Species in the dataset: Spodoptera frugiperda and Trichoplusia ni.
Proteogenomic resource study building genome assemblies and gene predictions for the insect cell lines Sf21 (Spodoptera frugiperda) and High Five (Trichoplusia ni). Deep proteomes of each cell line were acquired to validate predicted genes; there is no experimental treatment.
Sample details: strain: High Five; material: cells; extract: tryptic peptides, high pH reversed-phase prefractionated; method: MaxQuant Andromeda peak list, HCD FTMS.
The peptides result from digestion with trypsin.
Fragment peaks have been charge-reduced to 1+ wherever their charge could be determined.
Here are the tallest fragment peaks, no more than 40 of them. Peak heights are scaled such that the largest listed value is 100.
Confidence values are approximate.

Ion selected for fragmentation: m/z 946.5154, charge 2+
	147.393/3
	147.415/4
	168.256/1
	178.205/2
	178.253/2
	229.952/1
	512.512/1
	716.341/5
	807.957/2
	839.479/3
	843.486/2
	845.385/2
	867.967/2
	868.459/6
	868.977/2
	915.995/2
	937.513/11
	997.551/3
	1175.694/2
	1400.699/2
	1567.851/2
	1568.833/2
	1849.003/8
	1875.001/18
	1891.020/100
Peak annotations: 839.479 y7, 868.459 y17^2, 937.513 prec-H2O^2, 997.551 y9, 1567.851 y15
Putative peptide: VGPAPATSTLSAPQPQTIR
Reliability: 60%